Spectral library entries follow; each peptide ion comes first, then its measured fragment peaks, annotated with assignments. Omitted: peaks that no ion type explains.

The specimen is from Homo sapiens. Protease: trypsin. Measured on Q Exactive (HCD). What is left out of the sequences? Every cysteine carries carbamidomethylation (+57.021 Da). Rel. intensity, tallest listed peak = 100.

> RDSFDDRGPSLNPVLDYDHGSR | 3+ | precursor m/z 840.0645
> 175.12 30 [y1]
> 195.09 3 [int. HG]
> 201.12 3 [int. SL]
> 229.12 4 [int. LD]
> 255.11 8 [b2-NH3]
> 272.14 100 [b2]
> 439.21 8 [y4-NH3]
> 446.70 3 [b7^2]
> 456.23 100 [y4]
> 579.78 3 [y10^2]
> 621.26 22 [b5]
> 672.30 3 [b12-NH3^2]
> 680.81 4 [b12^2]
> 734.32 33 [y6]
> 736.29 9 [b6]
> 834.05 7 [precursor-H2O^3]
> 834.39 28 [precursor-NH3^3]
> 849.35 6 [y7]
> 884.42 8 [b16-NH3^2]
> 891.95 14 [y16^2]
> 892.93 28 [b16^2]
> 932.40 3 [b8-NH3]
> 949.47 14 [y17^2]
> 949.96 25 [y17^2 13C]
> 962.43 9 [y8]
> 974.46 3 [b17^2]
> 1023.47 7 [b18-NH3^2]
> 1031.98 33 [b18^2]
> 1115.02 4 [y20-H2O^2]
> 1115.52 9 [y20-NH3^2]
> 1124.02 33 [y20^2]
> 1158.54 15 [y10]
Confidence in the match: 99%

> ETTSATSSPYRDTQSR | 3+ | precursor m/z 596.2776
> 136.08 31 [immonium Y]
> 161.09 14 [int. TS-CO]
> 167.08 10 [int. SP-H2O]
> 171.08 21 [int. TS-H2O]
> 175.12 36 [y1]
> 185.09 32 [int. SP]
> 189.09 9 [int. TS]
> 203.10 25 [a2]
> 213.09 29 [b2-H2O]
> 231.10 10 [b2]
> 314.13 9 [b3-H2O]
> 491.26 100 [y4]
> 503.24 22 [y8-NH3^2]
> 511.75 16 [y8^2]
> 532.25 8 [int. PYRD]
> 555.27 13 [y9^2]
> 588.28 11 [y5-H2O]
> 598.79 49 [y10^2]
> 606.29 27 [y5]
> 649.31 98 [y11^2]
> 675.83 10 [y12-H2O^2]
> 684.83 68 [y12^2]
> 719.34 13 [y13-H2O^2]
> 728.35 75 [y13^2]
> 778.87 46 [y14^2]
> 908.41 8 [y7-NH3]
> 1005.48 24 [y8-NH3]
Confidence in the match: 99%

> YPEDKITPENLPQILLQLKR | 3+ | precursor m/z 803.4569
> 175.12 29 [y1]
> 233.13 12 [a2]
> 261.12 13 [b2]
> 339.20 22 [int. LPQ]
> 341.15 11 [int. PEN]
> 342.13 5 [int. PED]
> 416.30 5 [y3]
> 470.23 6 [int. PEDK]
> 544.36 7 [y4]
> 554.86 15 [y9^2]
> 657.45 24 [y5]
> 746.36 7 [b6]
> 770.52 33 [y6]
> 847.42 7 [b7]
> 883.61 32 [y7]
> 1011.66 20 [y8]
> 1108.72 100 [y9]
Confidence in the match: 99%

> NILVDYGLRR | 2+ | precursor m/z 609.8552
> 136.08 21 [immonium Y]
> 175.12 45 [y1]
> 200.14 79 [a2]
> 228.14 52 [b2]
> 332.70 100 [y5^2]
> 341.22 20 [b3]
> 439.75 8 [y7^2]
> 496.29 13 [y8^2]
> 600.85 7 [precursor-H2O^2]
> 601.35 30 [precursor-NH3^2]
> 647.37 10 [y5-NH3]
> 664.40 34 [y5]
> 762.40 13 [y6-NH3]
> 779.42 18 [y6]
> 861.46 18 [y7-NH3]
> 878.50 23 [y7]
> 974.54 37 [y8-NH3]
> 991.58 23 [y8]
> 1044.58 14 [b9]
Confidence in the match: 99%